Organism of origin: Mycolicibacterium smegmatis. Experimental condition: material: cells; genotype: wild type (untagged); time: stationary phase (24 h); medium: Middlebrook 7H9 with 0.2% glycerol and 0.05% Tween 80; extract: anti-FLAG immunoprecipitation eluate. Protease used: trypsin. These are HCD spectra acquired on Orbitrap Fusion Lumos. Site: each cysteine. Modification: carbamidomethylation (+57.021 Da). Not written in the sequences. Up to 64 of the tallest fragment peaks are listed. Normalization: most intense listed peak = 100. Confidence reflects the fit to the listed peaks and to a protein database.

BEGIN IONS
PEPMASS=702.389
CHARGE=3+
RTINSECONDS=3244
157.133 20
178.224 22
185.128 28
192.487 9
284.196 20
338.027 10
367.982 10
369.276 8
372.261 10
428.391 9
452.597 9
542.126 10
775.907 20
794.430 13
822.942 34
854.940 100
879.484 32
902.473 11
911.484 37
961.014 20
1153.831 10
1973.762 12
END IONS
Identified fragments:
m/z 854.940: y16++
m/z 911.484: y17++
m/z 822.942: y16-CH4SO++
m/z 879.484: y17-CH4SO++
m/z 185.128: b2
m/z 157.133: a2
m/z 775.907: y14++
m/z 284.196: b3
m/z 961.014: y18++
m/z 902.473: y17-H2O++
Shortlist:
1. ALVIGTGFSGLGM[Oxidation]AIELQRR (prob. 0.60)
Measured neutral mass: 2104.145 Da